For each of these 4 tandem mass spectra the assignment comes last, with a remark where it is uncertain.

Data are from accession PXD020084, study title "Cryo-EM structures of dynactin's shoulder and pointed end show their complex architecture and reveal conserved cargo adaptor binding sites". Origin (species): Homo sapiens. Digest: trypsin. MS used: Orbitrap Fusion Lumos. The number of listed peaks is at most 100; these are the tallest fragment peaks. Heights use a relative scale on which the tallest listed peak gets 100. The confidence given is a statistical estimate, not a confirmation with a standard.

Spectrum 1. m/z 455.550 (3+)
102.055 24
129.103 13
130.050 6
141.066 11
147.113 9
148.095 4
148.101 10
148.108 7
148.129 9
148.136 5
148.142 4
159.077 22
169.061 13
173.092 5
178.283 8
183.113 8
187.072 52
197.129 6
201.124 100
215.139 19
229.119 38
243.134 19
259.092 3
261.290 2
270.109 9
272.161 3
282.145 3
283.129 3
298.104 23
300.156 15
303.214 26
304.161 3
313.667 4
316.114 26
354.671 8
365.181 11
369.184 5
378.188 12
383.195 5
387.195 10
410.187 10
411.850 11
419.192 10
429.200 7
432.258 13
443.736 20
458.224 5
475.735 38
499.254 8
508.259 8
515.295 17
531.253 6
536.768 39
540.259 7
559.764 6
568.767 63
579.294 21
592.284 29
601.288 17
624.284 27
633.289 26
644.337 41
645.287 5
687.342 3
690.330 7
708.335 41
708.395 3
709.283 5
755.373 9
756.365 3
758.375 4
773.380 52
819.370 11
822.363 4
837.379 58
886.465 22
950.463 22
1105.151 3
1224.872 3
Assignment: VEGELEEM[+15.9949]ERK
Est. probability: 99%
Runners-up: none close
Calculated mass: 1363.6289 Da
Explained intensity: 81%
Bonds covered: 10 of 10
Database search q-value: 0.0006
Organism: Homo sapiens
Peaks accounted for: 102.055 = immonium E, 129.103 = y1-H2O, 147.113 = y1, 159.077 = int. EG-CO, 169.061 = int. EG-H2O, 187.072 = int. EG, 201.124 = a2, 215.139 = int. EL-CO, 229.119 = b2, 243.134 = int. EL, 259.092 = int. EE, 282.145 = int. GEL-H2O, 298.104 = int. EGE-H2O, 300.156 = int. GEL, 303.214 = y2, 316.114 = int. EGE, 354.671 = y5++, 387.195 = y6-CH4SO++, 410.187 = y6-H2O++, 419.192 = y6++, 429.200 = int. EGEL, 432.258 = y3, 443.736 = y7-CH4SO++, 475.735 = y7++, 508.259 = y8-CH4SO++, 515.295 = y4-CH4SO, 531.253 = y8-H2O++, 536.768 = y9-CH4SO++, 540.259 = y8++, 559.764 = y9-H2O++, 568.767 = y9++, 579.294 = y4, 601.288 = y10-CH4SO++, 624.284 = y10-H2O++, 633.289 = y10++, 644.337 = y5-CH4SO, 690.330 = y5-H2O, 708.335 = y5, 773.380 = y6-CH4SO, 819.370 = y6-H2O, 837.379 = y6, 886.465 = y7-CH4SO, 950.463 = y7

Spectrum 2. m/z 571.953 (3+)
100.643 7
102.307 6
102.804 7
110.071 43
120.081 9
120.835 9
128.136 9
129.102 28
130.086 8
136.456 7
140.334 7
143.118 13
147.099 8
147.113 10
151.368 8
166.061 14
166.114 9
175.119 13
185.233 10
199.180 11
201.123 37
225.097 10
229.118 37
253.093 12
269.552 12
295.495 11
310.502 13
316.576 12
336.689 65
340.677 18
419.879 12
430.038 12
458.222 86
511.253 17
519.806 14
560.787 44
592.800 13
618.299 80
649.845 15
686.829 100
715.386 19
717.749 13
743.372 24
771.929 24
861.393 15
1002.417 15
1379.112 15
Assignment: DLIHDVSFDFHGRR
Est. probability: 99%
Runners-up: none close
Calculated mass: 1712.8383 Da
Explained intensity: 60%
Bonds covered: 8 of 13
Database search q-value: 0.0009
Organism: Homo sapiens
Peaks accounted for: 110.071 = immonium H, 120.081 = immonium F, 166.114 = y2++, 175.119 = y1, 201.123 = a2, 225.097 = int. HD-CO, 229.118 = b2, 253.093 = int. HD, 336.689 = y5++, 458.222 = y11+++, 511.253 = y8++, 560.787 = y9++, 618.299 = y10++, 686.829 = y11++, 743.372 = y12++

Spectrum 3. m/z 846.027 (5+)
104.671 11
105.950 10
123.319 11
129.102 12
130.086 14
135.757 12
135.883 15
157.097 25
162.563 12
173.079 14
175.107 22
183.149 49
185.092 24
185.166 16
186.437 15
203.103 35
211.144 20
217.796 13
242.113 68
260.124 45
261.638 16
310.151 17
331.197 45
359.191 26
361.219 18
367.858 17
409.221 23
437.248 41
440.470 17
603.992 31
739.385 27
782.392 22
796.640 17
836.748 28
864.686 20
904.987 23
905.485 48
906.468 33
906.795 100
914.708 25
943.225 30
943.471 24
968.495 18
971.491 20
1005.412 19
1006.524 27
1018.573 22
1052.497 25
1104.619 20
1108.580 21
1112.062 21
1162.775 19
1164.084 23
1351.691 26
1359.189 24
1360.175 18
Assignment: TTGVVLDSGDGVTHAVPIYEGFAMPHSIMRVDIAGRDVSR
Est. probability: 60%
Runners-up: none close
Peaks accounted for: 175.107 = a2, 185.092 = b2-H2O, 203.103 = b2, 242.113 = b3-H2O, 260.124 = b3, 310.151 = int. THA, 331.197 = a4, 359.191 = b4, 361.219 = y3, 409.221 = int. VTHA, 437.248 = y8++, 904.987 = y16++, 905.485 = y16++ M+1, 906.468 = y24+++, 906.795 = y24+++ M+1, 971.491 = y9-NH3, 1164.084 = y21-NH3++, 1359.189 = y24++

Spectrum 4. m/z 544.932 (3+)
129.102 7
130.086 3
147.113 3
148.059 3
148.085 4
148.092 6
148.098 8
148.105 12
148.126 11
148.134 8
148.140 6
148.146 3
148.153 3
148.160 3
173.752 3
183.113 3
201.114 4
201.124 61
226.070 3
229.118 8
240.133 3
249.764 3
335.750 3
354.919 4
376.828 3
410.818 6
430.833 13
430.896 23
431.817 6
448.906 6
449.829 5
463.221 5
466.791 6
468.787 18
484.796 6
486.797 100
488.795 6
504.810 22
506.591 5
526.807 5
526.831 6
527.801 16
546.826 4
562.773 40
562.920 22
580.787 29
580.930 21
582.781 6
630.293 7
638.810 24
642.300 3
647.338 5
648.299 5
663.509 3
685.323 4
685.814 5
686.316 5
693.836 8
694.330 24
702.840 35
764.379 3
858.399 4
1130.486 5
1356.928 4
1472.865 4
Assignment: DLQTRDEQNEEKK
Est. probability: 85%
Runners-up: none close
Calculated mass: 1631.7751 Da
Explained intensity: 28%
Bonds covered: 6 of 12
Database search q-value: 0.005
Organism: Homo sapiens
Peaks accounted for: 129.102 = y1-H2O, 130.086 = y1-NH3, 147.113 = y1, 201.124 = a2, 229.118 = b2, 506.591 = y12+++, 630.293 = y10-NH3++, 638.810 = y10++, 647.338 = y5, 693.836 = y11-H2O++, 694.330 = y11-NH3++, 702.840 = y11++, 858.399 = b7